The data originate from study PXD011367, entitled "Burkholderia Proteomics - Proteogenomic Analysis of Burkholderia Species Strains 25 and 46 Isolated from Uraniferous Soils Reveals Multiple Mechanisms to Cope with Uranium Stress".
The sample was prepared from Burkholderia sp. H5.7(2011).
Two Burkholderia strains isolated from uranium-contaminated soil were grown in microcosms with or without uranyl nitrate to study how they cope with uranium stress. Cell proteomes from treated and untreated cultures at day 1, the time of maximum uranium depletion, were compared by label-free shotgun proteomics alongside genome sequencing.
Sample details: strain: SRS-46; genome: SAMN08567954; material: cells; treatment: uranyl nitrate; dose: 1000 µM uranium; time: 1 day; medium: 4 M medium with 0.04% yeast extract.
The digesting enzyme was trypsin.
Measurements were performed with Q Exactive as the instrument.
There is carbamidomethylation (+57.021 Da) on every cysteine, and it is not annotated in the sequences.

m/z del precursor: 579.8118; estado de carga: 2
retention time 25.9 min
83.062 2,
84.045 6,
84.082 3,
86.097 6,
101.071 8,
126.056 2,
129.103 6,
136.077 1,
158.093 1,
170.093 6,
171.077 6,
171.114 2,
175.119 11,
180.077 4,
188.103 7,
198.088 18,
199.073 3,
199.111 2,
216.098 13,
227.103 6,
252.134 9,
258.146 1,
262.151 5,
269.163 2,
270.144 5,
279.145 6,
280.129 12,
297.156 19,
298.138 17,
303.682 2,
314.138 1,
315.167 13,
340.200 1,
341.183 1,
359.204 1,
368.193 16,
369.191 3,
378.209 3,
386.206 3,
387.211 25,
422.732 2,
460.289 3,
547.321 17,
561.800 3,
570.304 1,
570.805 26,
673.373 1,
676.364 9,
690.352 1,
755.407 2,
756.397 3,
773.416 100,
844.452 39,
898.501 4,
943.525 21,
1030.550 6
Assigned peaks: 175.119 is y(1) +R, 460.289 is y(4) +TAL, 547.321 is y(5) +S, 676.364 is y(6) +E, 773.416 is y(7) +P, 387.211 is y(7)^2, 844.452 is y(8) +A, 422.732 is y(8)^2, 943.525 is y(9) +V, 1030.550 is y(10) +S, 216.098 is b(2) +QS, 315.167 is b(3) +V, 386.206 is b(4) +A, 158.093 is y(1)-NH3, 755.407 is y(7)-H2O, 756.397 is y(7)-NH3, 378.209 is y(7)-H2O^2, 198.088 is b(2)-H2O, 199.073 is b(2)-NH3, 297.156 is b(3)-H2O, 298.138 is b(3)-NH3, 368.193 is b(4)-H2O, 101.071 is a(1), 188.103 is a(2), 570.805 is precursor-H2O^2, 171.114 is internal VA, 227.103 is internal PE, 258.146 is internal SVA, 84.045 is immonium E-H2O, 86.097 is immonium L/I
Potential peptides:
  QSVAPESTALR, probability 99%
Elemental formula: C48H83N15O18; Error: +4.3 ppm; Intensity explained: 82%; Bonds covered: 8 of 10; Measured neutral mass: 1157.609 Da